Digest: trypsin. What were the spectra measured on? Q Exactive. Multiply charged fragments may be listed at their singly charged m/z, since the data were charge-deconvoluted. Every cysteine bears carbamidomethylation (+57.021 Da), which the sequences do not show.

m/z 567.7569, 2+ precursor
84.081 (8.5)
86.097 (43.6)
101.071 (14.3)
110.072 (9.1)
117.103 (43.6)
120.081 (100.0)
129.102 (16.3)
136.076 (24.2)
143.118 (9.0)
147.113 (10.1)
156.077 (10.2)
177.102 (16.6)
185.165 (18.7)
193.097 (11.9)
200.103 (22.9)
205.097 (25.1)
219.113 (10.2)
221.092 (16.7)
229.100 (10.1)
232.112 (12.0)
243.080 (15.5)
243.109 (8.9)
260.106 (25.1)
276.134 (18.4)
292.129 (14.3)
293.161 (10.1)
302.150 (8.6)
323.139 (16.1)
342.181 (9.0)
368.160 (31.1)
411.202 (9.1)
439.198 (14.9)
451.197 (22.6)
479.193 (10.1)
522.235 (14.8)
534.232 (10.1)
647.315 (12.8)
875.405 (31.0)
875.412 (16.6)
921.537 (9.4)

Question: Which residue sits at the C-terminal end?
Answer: Histidine [H].

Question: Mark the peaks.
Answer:
  156.077 y1+ +H
  243.109 y2+ +S
  534.232 y4+ +YQ
  647.315 y5+ +L
  875.405 y7+ +PM
  260.106 b2+ +VC
  232.112 a2+
  86.097 L/I immonium
  101.071 Q immonium
  110.072 H immonium
  136.076 Y immonium

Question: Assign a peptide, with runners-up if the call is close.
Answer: {"VCPMLYQSH": "99%"}

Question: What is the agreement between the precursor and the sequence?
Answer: Since the calculated m/z is 567.7572, the error works out to -0.5 ppm.

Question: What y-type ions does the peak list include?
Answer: y1, y2, y4, y5 and y7.

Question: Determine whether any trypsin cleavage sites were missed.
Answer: No site was missed.

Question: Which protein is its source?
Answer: Uncharacterized protein (NEMVEDRAFT_v1g247592, A7SV43), residues 305 to 313.